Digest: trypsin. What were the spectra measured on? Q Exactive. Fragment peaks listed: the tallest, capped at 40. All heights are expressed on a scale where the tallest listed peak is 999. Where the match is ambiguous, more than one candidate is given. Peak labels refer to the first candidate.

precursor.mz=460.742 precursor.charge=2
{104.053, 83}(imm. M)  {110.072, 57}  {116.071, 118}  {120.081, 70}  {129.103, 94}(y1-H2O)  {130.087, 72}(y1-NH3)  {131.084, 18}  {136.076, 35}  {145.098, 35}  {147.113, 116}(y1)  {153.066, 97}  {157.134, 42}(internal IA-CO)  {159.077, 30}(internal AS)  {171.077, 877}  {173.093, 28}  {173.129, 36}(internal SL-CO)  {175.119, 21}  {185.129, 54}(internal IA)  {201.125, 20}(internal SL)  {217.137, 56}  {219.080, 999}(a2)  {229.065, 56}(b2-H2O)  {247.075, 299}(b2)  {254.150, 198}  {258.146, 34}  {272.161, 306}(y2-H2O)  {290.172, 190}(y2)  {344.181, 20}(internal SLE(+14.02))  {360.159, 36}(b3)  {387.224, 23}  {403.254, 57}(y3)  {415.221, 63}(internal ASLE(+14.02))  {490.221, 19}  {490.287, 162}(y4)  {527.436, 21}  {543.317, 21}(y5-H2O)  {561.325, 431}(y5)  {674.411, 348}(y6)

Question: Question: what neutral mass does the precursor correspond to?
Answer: 919.469 Da = 2 × (m/z − 1.00728).

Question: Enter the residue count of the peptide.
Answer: 8 residues.

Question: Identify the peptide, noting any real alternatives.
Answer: DMIASLE(+14.02)K
Match probability: 90%